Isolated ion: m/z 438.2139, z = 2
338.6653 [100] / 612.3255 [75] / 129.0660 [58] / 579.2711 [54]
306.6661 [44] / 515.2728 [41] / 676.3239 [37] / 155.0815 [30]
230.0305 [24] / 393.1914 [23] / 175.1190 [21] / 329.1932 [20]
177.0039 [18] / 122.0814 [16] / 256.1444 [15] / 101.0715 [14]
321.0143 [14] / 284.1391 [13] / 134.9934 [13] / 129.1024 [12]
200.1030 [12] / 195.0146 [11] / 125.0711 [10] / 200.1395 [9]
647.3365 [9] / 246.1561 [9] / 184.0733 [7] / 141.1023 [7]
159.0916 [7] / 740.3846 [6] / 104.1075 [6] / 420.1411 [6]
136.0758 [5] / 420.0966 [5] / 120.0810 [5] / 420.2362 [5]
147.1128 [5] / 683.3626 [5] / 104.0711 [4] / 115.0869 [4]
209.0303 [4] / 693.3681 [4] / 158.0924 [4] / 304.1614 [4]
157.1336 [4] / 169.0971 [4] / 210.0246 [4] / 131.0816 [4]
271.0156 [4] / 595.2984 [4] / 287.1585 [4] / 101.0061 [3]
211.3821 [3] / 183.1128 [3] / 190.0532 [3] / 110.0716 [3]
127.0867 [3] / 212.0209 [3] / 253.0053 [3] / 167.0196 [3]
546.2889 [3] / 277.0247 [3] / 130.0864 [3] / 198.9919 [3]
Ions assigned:
175.1190	y1
246.1561	y2
393.1914	y3
579.2711	y4
676.3239	y5
338.6653	y5^2+
129.0660	b2
200.1030	b3
158.0924	y1-NH3
329.1932	y3-CH4SO
515.2728	y4-CH4SO
612.3255	y5-CH4SO
306.6661	y5-CH4SO^2+
683.3626	y6-CH4SO
740.3846	y7-CH4SO
101.0715	a2
159.0916	imm. W
ID: AGAPWM(ox)AR - almost certain, 99%
Mass error: +1.5 ppm; Share of listed intensity explained: 61%; Bonds covered: 6 of 7; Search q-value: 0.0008; Measured neutral mass: 874.413 Da

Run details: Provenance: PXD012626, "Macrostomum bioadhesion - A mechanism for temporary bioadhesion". organism=Macrostomum lignano. Sample conditions: strain: DV1. Proteolysis was carried out with trypsin. The measurements used Q Exactive as the mass spectrometer and HCD for fragmentation.